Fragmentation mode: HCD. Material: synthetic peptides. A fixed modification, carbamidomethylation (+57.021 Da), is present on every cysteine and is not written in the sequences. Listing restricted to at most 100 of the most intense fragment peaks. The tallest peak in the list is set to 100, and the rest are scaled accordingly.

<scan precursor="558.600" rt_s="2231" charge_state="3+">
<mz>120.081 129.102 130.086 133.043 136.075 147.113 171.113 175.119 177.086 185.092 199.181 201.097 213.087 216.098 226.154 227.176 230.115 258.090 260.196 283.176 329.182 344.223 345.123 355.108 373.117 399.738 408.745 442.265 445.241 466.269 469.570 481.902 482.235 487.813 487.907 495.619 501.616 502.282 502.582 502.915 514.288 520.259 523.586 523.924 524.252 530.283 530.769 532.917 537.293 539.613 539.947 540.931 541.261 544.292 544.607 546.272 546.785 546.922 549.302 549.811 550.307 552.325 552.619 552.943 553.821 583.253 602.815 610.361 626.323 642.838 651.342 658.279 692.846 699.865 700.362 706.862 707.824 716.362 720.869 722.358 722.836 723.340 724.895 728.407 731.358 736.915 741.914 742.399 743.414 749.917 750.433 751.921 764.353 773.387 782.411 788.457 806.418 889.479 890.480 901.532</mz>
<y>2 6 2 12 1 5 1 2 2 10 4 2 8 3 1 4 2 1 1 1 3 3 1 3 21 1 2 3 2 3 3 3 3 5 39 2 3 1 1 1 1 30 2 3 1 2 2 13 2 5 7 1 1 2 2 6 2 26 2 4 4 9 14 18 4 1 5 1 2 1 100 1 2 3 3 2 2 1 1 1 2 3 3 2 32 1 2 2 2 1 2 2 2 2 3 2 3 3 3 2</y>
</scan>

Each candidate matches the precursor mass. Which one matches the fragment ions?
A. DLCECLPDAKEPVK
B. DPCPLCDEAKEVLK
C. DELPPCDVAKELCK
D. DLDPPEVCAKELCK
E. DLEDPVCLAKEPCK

Answer: B
Matched b and y ions per candidate: 3 for A, 11 for B, 2 for C, 3 for D and 3 for E.

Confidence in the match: very high, 99%
Peaks accounted for: 651.342 = y11^2 | 487.907 = y12^3 | 731.358 = y12^2 | 520.259 = y13^3 | 373.117 = b3 | 133.043 = C(cam) immonium | 185.092 = a2 | 213.087 = b2 | 129.102 = y1-H2O | 546.272 = y9^2 | 147.113 = y1 | 602.815 = y10^2 | 344.223 = y6^2 | 355.108 = b3-H2O | 329.182 = int. EAK | 723.340 = y12-NH3^2 iso1 | 722.836 = y12-NH3^2 | 408.745 = y7^2 | 130.086 = y1-NH3 | 722.358 = y12-H2O^2 | 399.738 = y7-H2O^2 | 260.196 = y2 | 583.253 = b5 | 345.123 = a3